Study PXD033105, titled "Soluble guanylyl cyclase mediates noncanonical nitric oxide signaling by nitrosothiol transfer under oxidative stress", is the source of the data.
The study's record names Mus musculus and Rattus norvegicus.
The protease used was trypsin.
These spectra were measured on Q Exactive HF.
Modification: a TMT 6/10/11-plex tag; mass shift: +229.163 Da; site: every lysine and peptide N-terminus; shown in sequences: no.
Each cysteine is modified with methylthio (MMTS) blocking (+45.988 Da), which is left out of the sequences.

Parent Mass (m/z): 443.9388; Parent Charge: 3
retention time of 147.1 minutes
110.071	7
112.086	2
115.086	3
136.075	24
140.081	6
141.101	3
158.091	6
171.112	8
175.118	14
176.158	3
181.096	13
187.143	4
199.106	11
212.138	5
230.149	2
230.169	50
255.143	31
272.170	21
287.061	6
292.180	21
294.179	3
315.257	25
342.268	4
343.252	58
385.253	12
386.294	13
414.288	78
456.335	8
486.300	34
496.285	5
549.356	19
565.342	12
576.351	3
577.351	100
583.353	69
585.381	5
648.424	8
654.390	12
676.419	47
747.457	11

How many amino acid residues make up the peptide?
Its length is 10 residues.

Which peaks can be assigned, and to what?
* 175.118 = y1+ +R
* 272.170 = y2+ +P
* 385.253 = y3+ +I
* 486.300 = y4+ +T
* 583.353 = y5+ +P
* 292.180 = y5++
* 654.390 = y6+ +A
* 343.252 = b1+ +L
* 414.288 = b2+ +A
* 577.351 = b3+ +Y
* 676.419 = b4+ +V
* 747.457 = b5+ +A
* 158.091 = y1-NH3+
* 255.143 = y2-NH3+
* 565.342 = y5-H2O+
* 315.257 = a1+
* 386.294 = a2+
* 549.356 = a3+
* 648.424 = a4+
* 171.112 = int VA
* 181.096 = int PT-H2O
* 199.106 = int PT
* 112.086 = Imm-R-NH3
* 136.075 = Imm-Y
* 230.169 = tag ion

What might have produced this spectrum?
LAYVAPTIPR
Conf.: 99%

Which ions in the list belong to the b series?
b1, b2, b3, b4 and b5.

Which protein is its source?
Protein phosphatase 1 regulatory subunit 12A (Ppp1r12a, Q10728, Rattus norvegicus), residues 494 to 503.